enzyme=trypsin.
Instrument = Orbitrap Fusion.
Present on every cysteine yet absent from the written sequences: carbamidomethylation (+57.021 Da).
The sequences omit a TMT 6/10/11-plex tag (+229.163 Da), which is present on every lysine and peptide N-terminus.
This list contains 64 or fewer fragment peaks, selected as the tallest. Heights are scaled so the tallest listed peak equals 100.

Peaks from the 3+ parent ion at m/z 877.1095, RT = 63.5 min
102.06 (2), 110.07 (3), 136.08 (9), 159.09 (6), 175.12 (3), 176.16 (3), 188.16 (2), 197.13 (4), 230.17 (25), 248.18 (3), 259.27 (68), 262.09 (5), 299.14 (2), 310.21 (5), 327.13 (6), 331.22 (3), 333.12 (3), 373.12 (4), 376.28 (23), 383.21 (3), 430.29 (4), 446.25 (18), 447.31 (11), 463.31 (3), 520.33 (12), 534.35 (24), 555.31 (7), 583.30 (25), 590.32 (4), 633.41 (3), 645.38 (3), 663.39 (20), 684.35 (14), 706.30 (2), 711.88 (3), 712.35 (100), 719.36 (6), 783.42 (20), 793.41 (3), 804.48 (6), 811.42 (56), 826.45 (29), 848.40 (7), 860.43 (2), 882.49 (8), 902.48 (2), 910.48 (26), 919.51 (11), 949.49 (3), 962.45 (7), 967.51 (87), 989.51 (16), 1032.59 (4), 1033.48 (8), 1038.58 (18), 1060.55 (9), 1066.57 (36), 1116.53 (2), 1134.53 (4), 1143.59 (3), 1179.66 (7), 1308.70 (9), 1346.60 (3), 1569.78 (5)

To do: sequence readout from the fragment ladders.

Precursor record: m/z 877.1095 | charge 3+ | neutral mass 2628.307 Da.

y series (read from the C-terminus; start 19.018, water plus a proton):
y1 376.28: +357.26 = K(+229.16)
y2 447.31: +71.03 = A
y3 534.35: +87.04 = S
y4 663.39: +129.04 = E
y5 826.45: +163.06 = Y
y6 989.51: +163.06 = Y
y7 1060.55: +71.04 = A
The gap from the last y ion to the whole peptide (MH+) is 1568.76, which corresponds to an unassigned stretch

The b-ion series, read from the N-terminus, with a start of 1.007 (one proton):
b1 331.22: +330.21 = T with the terminal +229.16
b2 446.25: +115.03 = D
b3 583.30: +137.05 = H
b4 712.35: +129.05 = E
b5 811.42: +99.07 = V
b6 910.48: +99.06 = V
b7 967.51: +57.03 = G
b8 1066.57: +99.06 = V
b9 1179.66: +113.09 = L/I
b10 1308.70: +129.04 = E
b12 1569.78: +261.08 = a gap, perhaps C(+57.02) + T, or M(+15.99) + N

So far the sequence reads TDHEVVGVLE{261.08}AYYESAK, with masses in place of the unread parts. Leu and Ile weigh the same, so both are written L.

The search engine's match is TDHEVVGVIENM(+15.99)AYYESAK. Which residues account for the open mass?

261.08: NM(+15.99), 261.078 by calculation
Peptide mass: 2628.315 Da (calculated).

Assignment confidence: 99%
Ion assignments: 102.06 immonium E, 110.07 immonium H, 136.08 immonium Y, 230.17 cleaved tag, 262.09 internal NM(+15.99), 331.22 b1+, 333.12 internal NM(+15.99)A, 376.28 y1+, 430.29 y2-NH3+, 446.25 b2+, 447.31 y2+, 534.35 y3+, 555.31 a3+, 583.30 b3+, 645.38 y4-H2O+, 663.39 y4+, 684.35 a4+, 711.88 b11++, 712.35 b4+, 783.42 a5+, 793.41 b5-H2O+, 811.42 b5+, 826.45 y5+, 860.43 y13++, 882.49 a6+, 910.48 b6+, 949.49 b7-H2O+, 967.51 b7+, 989.51 y6+, 1038.58 a8+, 1060.55 y7+, 1066.57 b8+, 1143.59 y8-CH4SO+, 1179.66 b9+, 1308.70 b10+, 1569.78 b12+